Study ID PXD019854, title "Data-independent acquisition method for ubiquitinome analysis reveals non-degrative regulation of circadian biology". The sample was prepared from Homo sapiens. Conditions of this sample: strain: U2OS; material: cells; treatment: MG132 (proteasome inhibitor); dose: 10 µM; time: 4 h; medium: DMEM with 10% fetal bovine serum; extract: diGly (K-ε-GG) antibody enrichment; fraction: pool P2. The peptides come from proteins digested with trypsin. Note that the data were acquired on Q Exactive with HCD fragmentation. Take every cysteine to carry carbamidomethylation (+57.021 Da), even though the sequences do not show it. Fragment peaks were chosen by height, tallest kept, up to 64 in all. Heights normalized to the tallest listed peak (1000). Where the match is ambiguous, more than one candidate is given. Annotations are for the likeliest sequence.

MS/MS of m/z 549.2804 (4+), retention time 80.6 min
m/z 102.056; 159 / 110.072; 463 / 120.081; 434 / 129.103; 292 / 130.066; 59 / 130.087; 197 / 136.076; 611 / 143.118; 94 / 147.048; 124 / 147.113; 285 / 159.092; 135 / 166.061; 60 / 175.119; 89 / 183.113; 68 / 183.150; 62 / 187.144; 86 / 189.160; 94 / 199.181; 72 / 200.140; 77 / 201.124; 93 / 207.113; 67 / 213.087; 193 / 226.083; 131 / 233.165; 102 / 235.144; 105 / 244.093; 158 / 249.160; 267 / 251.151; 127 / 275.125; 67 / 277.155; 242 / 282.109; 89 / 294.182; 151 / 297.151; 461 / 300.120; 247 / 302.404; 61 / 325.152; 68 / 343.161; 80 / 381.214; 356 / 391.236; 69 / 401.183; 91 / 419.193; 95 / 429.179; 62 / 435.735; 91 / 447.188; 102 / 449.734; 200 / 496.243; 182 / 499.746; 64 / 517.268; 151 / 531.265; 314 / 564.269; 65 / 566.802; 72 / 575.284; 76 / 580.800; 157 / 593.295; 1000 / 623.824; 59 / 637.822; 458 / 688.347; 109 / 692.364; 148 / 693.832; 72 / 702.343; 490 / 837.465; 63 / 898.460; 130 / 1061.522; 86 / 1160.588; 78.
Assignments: 102.056 = Imm-E | 110.072 = Imm-H | 120.081 = Imm-F | 129.103 = y1-H2O | 130.087 = y1-NH3 | 136.076 = Imm-Y | 147.113 = y1 | 213.087 = internal PD | 226.083 = internal NE-H2O | 244.093 = internal NE | 249.160 = a2 | 251.151 = internal LH | 277.155 = b2 | 282.109 = internal PDS-H2O | 294.182 = y2 | 297.151 = y5++ | 300.120 = internal PDS | 325.152 = internal VNE-H2O | 343.161 = internal VNE | 381.214 = y3 | 447.188 = internal PDSF | 449.734 = b7++ | 496.243 = y4 | 531.265 = b8++ | 575.284 = y5-H2O | 580.800 = b9++ | 593.295 = y5 | 637.822 = b10++ | 692.364 = y6 | 693.832 = b11-NH3++ | 702.343 = b11++ | 898.460 = b7 | 1061.522 = b8 | 1160.588 = b9
Proposed peptides:
  YLLHFSHYVNEVVPDSFK, probability 99%
Theoretical neutral mass: 2193.0895 Da
Error: +1.4 ppm
Cleavages seen: 12 of 17
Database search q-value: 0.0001
Source protein: DnaJ homolog subfamily C member 16 (DNAJC16, Q9Y2G8)
Protein positions: 142-159
Taxon: Homo sapiens
Stretches of unproven order: Y1-L2, L3-H7